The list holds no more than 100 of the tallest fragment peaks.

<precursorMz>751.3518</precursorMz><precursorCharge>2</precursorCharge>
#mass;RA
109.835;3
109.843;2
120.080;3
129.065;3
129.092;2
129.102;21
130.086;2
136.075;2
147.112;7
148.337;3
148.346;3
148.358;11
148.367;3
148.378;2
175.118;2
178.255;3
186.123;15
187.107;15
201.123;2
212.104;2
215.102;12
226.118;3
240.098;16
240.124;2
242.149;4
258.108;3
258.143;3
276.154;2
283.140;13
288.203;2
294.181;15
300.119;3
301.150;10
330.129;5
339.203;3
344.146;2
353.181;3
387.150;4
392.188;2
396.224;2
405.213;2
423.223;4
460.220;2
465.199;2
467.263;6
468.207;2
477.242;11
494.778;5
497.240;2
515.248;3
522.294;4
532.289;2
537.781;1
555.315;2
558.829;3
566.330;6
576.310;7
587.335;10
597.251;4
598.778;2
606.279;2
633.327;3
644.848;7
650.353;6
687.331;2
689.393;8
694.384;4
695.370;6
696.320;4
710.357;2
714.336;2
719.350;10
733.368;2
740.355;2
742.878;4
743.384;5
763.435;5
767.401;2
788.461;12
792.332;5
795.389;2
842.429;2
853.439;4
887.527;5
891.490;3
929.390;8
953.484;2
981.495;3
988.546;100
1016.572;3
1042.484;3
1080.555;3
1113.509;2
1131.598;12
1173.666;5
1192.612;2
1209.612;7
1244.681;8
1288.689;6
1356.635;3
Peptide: GALM[Oxidation]ALHGEGSGEEK (highly likely, 90%)
Modifications: oxidation on M4 | Chemical formula: C61H100N18O24S | Calculated mass: 1500.6879 Da | Precursor mass error: +0.8 ppm | Matched intensity: 14% | Bond coverage: 9 of 14 | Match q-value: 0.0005 | Cleavage: one end was not made by the enzyme | Residues the ladder does not order: G1-A2, G8-E9, G10-E13
Peak assignments:
y1-H2O 129.10
precursor-CH4SO++ 719.35
y9 929.39
y1 147.11
y8 792.33
b3 242.15
b2 129.07
y10 1042.48
y2-H2O 258.14
y6 606.28
y2 276.15
y11 1113.51
b5-CH4SO 396.22
b7 710.36
b5 460.22
y1-NH3 130.09
y9++ 465.20

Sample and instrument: The sample: organism: Saccharomyces cerevisiae. Proteins were subjected to digestion with trypsin. Peptides were fragmented with HCD.